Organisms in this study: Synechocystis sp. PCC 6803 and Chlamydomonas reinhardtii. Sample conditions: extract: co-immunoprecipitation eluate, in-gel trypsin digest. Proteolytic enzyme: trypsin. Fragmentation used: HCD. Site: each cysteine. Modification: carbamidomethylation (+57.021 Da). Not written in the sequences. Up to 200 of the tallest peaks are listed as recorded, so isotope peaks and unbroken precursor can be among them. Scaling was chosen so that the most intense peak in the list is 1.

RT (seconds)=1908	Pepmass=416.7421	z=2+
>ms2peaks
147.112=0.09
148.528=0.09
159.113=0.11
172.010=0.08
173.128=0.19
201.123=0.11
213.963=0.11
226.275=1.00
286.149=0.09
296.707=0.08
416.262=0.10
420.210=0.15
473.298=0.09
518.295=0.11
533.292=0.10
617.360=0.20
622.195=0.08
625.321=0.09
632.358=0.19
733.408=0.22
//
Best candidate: VTVLTGDK
Match confidence: almost certain, 99%
Next best: -
Precursor error: -0.6 ppm | Explained intensity: 32% | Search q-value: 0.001 | Protein match: Probable N-acetyl-gamma-glutamyl-phosphate reductase, chloroplastic (CHLRE_03g146187v5, A8J2X6) | Location: 67-74 | Order taken from the database: T5-D7
Identified fragments: y1 = 147.112, y4 = 420.210, y5 = 533.292, y6 = 632.358, y7 = 733.408, b2 = 201.123, a2 = 173.128